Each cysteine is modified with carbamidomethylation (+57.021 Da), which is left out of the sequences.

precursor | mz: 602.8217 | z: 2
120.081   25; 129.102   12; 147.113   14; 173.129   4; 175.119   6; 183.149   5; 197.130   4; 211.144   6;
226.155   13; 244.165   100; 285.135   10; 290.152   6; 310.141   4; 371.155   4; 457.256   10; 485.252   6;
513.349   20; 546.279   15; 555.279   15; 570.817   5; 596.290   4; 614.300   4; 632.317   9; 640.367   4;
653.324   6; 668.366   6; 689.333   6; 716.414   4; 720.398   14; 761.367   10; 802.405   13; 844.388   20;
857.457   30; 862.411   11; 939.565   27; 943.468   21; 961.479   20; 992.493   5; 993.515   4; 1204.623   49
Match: LSFHFETVPK - 0.99
Chemical formula: C58H85N13O15
Precursor mass error: +0.0 ppm
Share of listed intensity explained: 64%
Bonds covered: 8 of 9
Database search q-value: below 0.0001
Labelled peaks: 120.081: imm F, 129.102: y1-H2O, 147.113: y1, 173.129: a2, 197.130: internal VP, 226.155: y2-H2O, 244.165: y2, 285.135: internal FH, 457.256: a4, 485.252: b4, 546.279: y9 2+, 614.300: b5-H2O, 632.317: b5, 720.398: y6, 761.367: b6, 844.388: b7-H2O, 857.457: y7, 862.411: b7, 943.468: b8-H2O, 961.479: b8

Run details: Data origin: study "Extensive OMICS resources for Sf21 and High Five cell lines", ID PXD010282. Organisms in this study: Spodoptera frugiperda and Trichoplusia ni. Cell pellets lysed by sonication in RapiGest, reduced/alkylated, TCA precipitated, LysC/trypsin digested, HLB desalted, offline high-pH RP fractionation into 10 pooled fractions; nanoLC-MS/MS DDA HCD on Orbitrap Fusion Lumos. Conditions of this sample: strain: High Five; material: cells; extract: tryptic peptides, high pH reversed-phase prefractionated; method: MaxQuant Andromeda peak list, HCD FTMS. The sample was digested using trypsin. Where isotope peaks gave a fragment's charge, it was converted to its singly charged m/z.